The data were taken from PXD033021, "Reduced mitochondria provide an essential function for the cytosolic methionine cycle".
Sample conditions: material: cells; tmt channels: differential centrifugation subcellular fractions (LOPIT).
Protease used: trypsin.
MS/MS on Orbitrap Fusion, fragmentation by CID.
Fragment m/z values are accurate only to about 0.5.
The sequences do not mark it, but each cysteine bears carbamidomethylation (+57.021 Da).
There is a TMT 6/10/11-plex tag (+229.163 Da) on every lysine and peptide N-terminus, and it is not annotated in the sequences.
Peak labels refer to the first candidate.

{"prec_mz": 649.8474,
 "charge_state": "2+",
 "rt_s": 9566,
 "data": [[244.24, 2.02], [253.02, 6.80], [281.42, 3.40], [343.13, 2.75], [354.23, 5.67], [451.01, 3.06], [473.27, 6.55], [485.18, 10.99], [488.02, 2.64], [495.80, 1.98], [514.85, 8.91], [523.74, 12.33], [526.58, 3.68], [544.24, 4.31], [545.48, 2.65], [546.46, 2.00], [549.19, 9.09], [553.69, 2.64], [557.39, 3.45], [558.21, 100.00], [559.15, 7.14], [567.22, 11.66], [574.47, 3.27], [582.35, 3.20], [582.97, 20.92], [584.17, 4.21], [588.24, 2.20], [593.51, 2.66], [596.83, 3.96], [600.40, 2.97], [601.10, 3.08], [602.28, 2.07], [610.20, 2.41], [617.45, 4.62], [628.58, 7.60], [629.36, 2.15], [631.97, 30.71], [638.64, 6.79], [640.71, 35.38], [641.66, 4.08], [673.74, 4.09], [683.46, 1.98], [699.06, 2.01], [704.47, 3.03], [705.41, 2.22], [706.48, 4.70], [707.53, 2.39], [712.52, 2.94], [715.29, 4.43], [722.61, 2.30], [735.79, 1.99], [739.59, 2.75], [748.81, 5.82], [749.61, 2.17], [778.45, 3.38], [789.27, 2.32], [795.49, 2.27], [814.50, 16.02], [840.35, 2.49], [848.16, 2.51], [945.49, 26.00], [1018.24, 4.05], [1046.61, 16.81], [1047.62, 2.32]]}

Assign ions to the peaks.
y2 +SF = 253.02; y3 +T = 354.23; y4 +M = 485.18; b1 +L = 343.13; b4 +SGL = 600.40; b5 +D = 715.29; b6 +V = 814.50; b7 +M = 945.49; b8 +T = 1046.61; b4-H2O = 582.35; precursor-H2O++ = 640.71; b8 13C = 1047.62

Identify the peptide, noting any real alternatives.
LSGLDVMTSF - confident